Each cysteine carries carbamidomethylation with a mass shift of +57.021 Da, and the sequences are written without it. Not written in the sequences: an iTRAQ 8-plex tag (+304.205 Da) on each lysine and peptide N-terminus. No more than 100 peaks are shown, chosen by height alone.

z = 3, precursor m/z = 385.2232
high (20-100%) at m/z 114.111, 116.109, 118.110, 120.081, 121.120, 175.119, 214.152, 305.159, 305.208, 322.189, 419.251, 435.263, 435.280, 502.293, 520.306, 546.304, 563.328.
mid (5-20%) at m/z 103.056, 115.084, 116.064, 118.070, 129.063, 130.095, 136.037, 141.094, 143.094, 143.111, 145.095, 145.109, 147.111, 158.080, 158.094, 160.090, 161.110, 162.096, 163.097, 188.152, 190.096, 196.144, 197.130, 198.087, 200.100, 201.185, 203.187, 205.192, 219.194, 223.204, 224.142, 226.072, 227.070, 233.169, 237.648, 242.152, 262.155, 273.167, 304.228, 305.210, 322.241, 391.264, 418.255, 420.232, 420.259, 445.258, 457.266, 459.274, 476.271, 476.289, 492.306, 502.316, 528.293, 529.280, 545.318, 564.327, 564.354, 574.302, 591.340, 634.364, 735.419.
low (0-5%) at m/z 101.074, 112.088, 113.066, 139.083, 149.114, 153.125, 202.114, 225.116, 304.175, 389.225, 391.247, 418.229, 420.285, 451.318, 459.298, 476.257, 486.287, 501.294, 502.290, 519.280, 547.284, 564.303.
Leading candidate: NTAQIFR
ID confidence: 0.99
Runners-up: nothing close
Chemical formula: C44[13C]7H84N15[15N]O14; Precursor error: -7.0 ppm; Share of listed intensity explained: 51%; Backbone bonds with an ion: 6 of 6
Assigned peaks: y1 175.119 | y2 322.189 | y3 435.280 | y4 563.328 | y5 634.364 | y6 735.419 | b1 419.251 | b2 520.306 | b3 591.340 | y1-NH3 158.094 | y2-H2O 304.175 | y2-NH3 305.159 | y4-H2O 545.318 | y4-NH3 546.304 | b2-H2O 502.293 | b3-NH3 574.302 | a1 391.264 | a2 492.306 | QI internal 242.152 | Imm-R-NH3 112.088 | reporter ion 114.111 | reporter ion 116.109 | reporter ion 118.110 | reporter ion 121.120 | y4 iso1 564.327

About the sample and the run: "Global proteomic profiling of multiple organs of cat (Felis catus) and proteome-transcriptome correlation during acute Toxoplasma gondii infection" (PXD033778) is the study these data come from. The sample material stems from Felis catus. Recorded for this sample: time: 7 days post-infection. Digested with trypsin. Acquisition instrument: TripleTOF 5600.